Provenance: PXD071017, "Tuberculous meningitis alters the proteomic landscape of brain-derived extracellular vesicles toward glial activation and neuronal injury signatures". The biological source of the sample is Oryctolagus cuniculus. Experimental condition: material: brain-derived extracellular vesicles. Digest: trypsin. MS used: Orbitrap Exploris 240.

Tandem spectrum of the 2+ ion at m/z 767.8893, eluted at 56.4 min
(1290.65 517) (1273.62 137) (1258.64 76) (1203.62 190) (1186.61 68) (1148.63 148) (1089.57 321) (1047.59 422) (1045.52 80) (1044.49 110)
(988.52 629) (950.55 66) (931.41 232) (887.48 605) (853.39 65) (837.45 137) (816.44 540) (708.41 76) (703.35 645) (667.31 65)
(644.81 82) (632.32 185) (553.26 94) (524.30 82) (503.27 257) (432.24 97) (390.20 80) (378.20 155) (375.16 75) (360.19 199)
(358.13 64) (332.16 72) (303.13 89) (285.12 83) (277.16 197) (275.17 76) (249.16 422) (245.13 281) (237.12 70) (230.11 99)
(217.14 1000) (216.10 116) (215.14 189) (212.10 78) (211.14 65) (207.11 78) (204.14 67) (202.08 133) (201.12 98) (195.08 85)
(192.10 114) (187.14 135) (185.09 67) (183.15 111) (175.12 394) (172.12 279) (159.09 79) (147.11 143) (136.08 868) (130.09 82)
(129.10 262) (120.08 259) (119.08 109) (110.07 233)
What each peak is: 129.10 is y1-H2O, 130.09 is y1-NH3, 136.08 is Imm-Y, 147.11 is y1, 204.14 is y2, 249.16 is a2, 275.17 is y3, 277.16 is b2, 360.19 is b3-H2O, 378.20 is b3, 390.20 is y4, 553.26 is y5, 667.31 is y6, 931.41 is y8, 1044.49 is y9, 1258.64 is y11
Best candidate: YITLIYTNYDAGK (confidence 99%)
Modified residues: none
Calculated monoisotopic mass: 1533.7715 Da
Precursor mass error: -4.9 ppm
Cleavages seen: 10 of 12
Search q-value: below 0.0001
Protein's organism: Oryctolagus cuniculus
Observed mass: 1533.764 Da
Residues whose order the peaks leave open: Y1-I2, Y6-T7